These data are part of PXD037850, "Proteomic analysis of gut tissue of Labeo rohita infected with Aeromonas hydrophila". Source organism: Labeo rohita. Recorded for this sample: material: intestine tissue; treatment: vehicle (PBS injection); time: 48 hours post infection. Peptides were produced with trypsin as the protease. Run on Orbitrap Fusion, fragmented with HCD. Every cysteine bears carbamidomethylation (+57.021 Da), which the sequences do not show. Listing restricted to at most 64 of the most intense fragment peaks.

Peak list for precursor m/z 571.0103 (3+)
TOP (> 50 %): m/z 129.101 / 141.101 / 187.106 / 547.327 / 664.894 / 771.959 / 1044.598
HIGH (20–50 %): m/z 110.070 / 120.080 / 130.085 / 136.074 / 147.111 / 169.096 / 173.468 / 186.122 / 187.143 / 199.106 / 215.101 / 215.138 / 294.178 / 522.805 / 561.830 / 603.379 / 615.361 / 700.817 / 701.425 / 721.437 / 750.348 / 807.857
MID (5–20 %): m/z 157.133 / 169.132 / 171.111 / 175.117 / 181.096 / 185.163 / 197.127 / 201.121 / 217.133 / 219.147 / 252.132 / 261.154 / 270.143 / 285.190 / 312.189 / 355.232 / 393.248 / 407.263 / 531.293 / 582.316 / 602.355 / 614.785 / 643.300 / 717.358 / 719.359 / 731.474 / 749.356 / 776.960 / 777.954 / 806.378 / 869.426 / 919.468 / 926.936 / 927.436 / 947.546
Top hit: APTIVGKPTDKPVLFK - very strong
Theoretical neutral mass: 1710.0080 Da
Precursor mass error: +0.6 ppm
Intensity explained: 50%
Order not fixed by the main ion series: G6-K7, T9-D10, P12-V13
What each peak is: y1-H2O at 129.101, y9 at 1044.598, y12²⁺ at 664.894, y14²⁺ at 771.959, a2 at 141.101, y15³⁺ at 547.327, y1 at 147.111, imm(F) at 120.080, b2 at 169.096, y2 at 294.178, y13²⁺ at 721.437, y11²⁺ at 615.361, y9²⁺ at 522.805, y5 at 603.379, y1-NH3 at 130.085, internal-VGK at 285.190, b3 at 270.143, y6 at 731.474, b3-H2O at 252.132, internal-PTI at 312.189, y3 at 407.263, y8 at 947.546